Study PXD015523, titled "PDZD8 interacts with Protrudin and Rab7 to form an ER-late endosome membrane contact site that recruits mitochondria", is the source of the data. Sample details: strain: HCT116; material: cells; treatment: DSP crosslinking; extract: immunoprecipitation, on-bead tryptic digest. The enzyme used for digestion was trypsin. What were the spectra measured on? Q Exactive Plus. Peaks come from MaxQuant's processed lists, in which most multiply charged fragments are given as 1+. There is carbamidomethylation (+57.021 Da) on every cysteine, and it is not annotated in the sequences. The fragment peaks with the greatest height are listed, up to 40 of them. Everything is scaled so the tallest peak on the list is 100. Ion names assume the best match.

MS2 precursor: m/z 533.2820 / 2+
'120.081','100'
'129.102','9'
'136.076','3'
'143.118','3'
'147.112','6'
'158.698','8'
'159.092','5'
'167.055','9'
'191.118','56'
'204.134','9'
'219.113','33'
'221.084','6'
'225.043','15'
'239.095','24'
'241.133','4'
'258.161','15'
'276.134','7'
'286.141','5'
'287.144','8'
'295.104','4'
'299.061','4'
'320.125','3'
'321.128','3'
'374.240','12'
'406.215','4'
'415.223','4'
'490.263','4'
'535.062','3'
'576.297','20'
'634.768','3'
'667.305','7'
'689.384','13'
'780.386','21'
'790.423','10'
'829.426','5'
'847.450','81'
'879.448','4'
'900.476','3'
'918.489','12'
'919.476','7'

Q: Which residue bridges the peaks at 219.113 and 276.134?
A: The gap amounts to 57.021; the matching residue is glycine (G) at residue mass 57.021.

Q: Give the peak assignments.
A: 120.081 = imm(F) | 129.102 = y1-H2O | 147.112 = y1 | 191.118 = a2 | 204.134 = y2 | 219.113 = b2 | 276.134 = b3 | 286.141 = DGL internal | 374.240 = y4 | 415.223 = y9-H2O^2 | 490.263 = b5 | 576.297 = y6 | 689.384 = y7 | 790.423 = y8 | 847.450 = y9 | 900.476 = y10-H2O | 918.489 = y10

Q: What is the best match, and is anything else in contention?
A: FAGTLSDGLGK
Est. probability: 0.99

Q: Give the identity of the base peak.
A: Assignment for m/z 120.081: imm(F), i.e. the immonium ion of phenylalanine.

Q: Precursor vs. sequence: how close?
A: The theoretical value, m/z 533.2824, yields a relative error of -0.7 ppm.

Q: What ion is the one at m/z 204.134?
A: Peak m/z 204.134 -> y2: the last 2 residues (GK), charge 1+.

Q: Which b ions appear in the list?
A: b2, b3 and b5.